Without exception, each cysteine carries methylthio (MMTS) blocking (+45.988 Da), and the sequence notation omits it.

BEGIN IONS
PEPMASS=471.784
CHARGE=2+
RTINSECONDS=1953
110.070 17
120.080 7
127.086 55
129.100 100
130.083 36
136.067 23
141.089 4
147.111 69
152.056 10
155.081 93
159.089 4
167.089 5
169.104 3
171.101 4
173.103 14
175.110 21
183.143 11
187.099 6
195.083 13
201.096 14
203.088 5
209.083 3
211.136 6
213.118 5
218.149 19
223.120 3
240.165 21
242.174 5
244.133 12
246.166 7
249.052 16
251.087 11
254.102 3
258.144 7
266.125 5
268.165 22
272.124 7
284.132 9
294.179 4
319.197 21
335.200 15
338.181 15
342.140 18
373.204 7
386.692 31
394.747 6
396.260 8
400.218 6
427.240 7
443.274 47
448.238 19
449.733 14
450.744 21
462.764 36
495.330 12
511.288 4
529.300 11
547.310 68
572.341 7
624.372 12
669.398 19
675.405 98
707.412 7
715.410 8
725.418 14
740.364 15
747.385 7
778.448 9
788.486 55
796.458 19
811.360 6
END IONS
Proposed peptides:
1. GPIKVETAK (0.99)
Modified residues: none; Calculated mass: 941.5546 Da; Intensity explained: 50%; Bond coverage: 8 of 8; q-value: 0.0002; Protein's organism: Heligmosomoides polygyrus; Measured neutral mass: 941.553 Da
Fragment assignments: 675.405: y6 | 155.081: b2 | 147.111: y1 | 547.310: y5 | 788.486: y7 | 127.086: a2 | 443.274: y8^2 | 268.165: b3 | 319.197: y3 | 796.458: b8 | 448.238: y4 | 218.149: y2 | 725.418: b7 | 624.372: b6 | 495.330: b5 | 529.300: y5-H2O | 778.448: b8-H2O | 396.260: b4 | 707.412: b7-H2O | 394.747: y7^2

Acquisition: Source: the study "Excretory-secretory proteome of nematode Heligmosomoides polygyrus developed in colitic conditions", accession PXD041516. Source species: Heligmosomoides polygyrus bakeri. Conditions of this sample: material: excretory-secretory products; time: L4 stage (6 days post infection). enzyme=trypsin. The mass spectrometer used for acquisition was LTQ Orbitrap Elite.